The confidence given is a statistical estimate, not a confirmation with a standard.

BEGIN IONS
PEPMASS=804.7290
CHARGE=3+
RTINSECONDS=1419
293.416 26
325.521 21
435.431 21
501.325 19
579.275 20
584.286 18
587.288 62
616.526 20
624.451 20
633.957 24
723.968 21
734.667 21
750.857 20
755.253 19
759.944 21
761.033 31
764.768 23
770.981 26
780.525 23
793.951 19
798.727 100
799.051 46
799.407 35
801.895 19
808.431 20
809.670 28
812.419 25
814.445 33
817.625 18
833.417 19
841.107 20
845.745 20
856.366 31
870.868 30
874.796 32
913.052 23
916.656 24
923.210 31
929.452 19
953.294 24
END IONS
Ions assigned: {"798.727": "precursor-H2O+++", "587.288": "b9++", "799.051": "precursor-NH3+++", "750.857": "y14++", "808.431": "y8"}
Candidate peptides: {"QEQQRKNFNPGNYFTKGGADL": "low"}
Observed mass: 2411.165 Da

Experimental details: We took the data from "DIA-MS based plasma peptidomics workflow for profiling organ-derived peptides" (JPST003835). The sample is from Mus musculus. Sample details: material: muscle; extract: endogenous peptide extract. Protease treatment was omitted before the peptides were measured. Analysis was carried out on timsTOF HT.